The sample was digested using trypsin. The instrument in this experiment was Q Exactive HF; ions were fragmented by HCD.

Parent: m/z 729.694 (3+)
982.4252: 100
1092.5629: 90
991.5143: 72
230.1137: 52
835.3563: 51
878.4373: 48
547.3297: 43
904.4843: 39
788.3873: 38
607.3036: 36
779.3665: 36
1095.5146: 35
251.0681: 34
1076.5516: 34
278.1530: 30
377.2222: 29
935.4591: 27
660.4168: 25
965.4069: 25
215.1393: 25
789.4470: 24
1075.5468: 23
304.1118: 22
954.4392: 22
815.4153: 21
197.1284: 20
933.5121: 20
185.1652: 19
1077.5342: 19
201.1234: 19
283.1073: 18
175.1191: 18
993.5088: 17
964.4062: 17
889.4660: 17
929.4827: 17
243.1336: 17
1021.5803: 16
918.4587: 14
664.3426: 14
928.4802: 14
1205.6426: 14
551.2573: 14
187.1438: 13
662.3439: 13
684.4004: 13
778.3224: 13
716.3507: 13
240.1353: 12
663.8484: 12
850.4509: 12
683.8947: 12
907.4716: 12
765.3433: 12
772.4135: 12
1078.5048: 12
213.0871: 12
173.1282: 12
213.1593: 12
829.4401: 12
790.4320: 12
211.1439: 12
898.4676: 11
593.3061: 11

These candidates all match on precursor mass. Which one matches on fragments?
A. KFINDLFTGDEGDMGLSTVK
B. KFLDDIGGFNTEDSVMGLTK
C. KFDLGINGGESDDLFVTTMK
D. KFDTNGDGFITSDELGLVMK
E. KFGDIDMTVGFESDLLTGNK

Answer: D

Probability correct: 0.99
Annotated peaks: 185.17 int(LV-CO), 187.14 int(IT-CO), 197.13 int(IT-H2O), 213.16 int(LV), 215.14 int(IT), 243.13 int(EL), 278.15 y2+, 304.11 int(TSD), 377.22 y3+, 547.33 y5+, 660.42 y6+, 789.45 y7+, 835.36 b8+, 904.48 y8+, 954.44 a9+, 964.41 b9-H2O+, 965.41 b9-NH3+, 982.43 b9+, 991.51 y9+, 1075.55 y10-NH3+, 1092.56 y10+, 1095.51 b10+, 1205.64 y11+